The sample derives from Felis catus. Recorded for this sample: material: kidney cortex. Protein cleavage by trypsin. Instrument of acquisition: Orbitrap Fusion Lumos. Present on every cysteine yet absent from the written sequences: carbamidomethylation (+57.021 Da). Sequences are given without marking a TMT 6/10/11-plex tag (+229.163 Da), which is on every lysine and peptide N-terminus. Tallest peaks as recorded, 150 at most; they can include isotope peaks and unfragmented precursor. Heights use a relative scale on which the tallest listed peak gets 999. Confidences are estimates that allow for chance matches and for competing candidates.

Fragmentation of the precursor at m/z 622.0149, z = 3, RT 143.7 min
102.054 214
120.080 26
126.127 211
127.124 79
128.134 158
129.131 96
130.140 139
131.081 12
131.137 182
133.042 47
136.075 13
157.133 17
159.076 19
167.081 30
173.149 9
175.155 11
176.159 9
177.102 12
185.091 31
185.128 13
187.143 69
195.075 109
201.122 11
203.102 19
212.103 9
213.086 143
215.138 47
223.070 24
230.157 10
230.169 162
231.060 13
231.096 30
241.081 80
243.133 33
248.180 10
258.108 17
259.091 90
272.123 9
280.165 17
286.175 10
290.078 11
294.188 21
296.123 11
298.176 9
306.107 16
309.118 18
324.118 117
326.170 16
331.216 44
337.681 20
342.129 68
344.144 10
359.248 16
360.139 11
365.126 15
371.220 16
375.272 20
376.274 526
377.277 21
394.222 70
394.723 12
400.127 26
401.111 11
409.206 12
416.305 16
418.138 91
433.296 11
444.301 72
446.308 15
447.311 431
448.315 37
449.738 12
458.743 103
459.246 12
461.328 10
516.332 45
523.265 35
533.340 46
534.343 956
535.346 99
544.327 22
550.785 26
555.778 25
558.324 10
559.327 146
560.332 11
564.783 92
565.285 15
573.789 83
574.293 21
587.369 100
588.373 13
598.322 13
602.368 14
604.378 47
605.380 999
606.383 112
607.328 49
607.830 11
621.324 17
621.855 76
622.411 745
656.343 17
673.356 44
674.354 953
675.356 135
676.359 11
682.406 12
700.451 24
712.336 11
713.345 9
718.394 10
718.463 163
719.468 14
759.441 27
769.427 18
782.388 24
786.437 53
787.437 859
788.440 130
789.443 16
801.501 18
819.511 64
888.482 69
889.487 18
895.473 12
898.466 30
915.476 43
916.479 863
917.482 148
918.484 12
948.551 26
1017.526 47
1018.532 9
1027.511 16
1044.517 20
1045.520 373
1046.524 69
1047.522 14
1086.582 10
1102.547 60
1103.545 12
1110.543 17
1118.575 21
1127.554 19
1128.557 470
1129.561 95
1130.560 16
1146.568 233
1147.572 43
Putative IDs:
#1 TIDDLEETLASAK, 0.99
Molecular formula: C75[13C]8H140N16[15N]2O29 | Calculated mass: 1863.0243 Da | Matched intensity: 79% | Bonds covered: 12 of 12 | From protein: Tropomyosin 2 (TPM2, A0ABI7X2V9) | Residues: 252-264 | Precursor neutral mass: 1863.023 Da | Order taken from the database: none
Peak assignments: 102.054 (immonium E) | 126.127 (reporter) | 127.124 (reporter) | 128.134 (reporter) | 129.131 (reporter) | 130.140 (reporter) | 131.081 (AS-CO internal) | 131.137 (reporter) | 157.133 (LA-CO internal) | 159.076 (AS internal) | 185.128 (LA internal) | 187.143 (TL-CO internal) | 203.102 (ET-CO internal) | 213.086 (ET-H2O internal) | 215.138 (TL internal) | 230.169 (whole tag) | 231.060 (DD internal) | 231.096 (ET internal) | 241.081 (EE-H2O internal) | 243.133 (LE internal) | 259.091 (EE internal) | 286.175 (TLA internal) | 294.188 (y4-H2O 2+) | 331.216 (b1) | 342.129 (EET-H2O internal) | 344.144 (IDD internal) | 359.248 (y1-NH3) | 360.139 (EET internal) | 376.274 (y1) | 377.277 (y1 isotope) | 416.305 (a2) | 444.301 (b2) | 447.311 (y2) | 448.315 (y2 isotope) | 516.332 (y3-H2O) | 534.343 (y3) | 535.346 (y3 isotope) | 559.327 (b3) | 560.332 (b3 isotope) | 587.369 (y4-H2O) | 588.373 (y4-H2O isotope) | 605.380 (y4) | 606.383 (y4 isotope) | 656.343 (b4-H2O) | 674.354 (b4) | 675.356 (b4 isotope) | 676.359 (b4 2nd isotope) | 700.451 (y5-H2O) | 718.463 (y5) | 719.468 (y5 isotope) | 759.441 (a5) | 769.427 (b5-H2O) | 787.437 (b5) | 788.440 (b5 isotope) | 789.443 (b5 2nd isotope) | 801.501 (y6-H2O) | 819.511 (y6) | 888.482 (a6) | 889.487 (a6 isotope) | 898.466 (b6-H2O) | 916.479 (b6) | 917.482 (b6 isotope) | 918.484 (b6 2nd isotope) | 948.551 (y7) | 1017.526 (a7) | 1018.532 (a7 isotope) | 1027.511 (b7-H2O) | 1045.520 (b7) | 1046.524 (b7 isotope) | 1047.522 (b7 2nd isotope) | 1118.575 (a8) | 1128.557 (b8-H2O) | 1129.561 (b8-H2O isotope) | 1130.560 (b8-H2O 2nd isotope) | 1146.568 (b8) | 1147.572 (b8 isotope)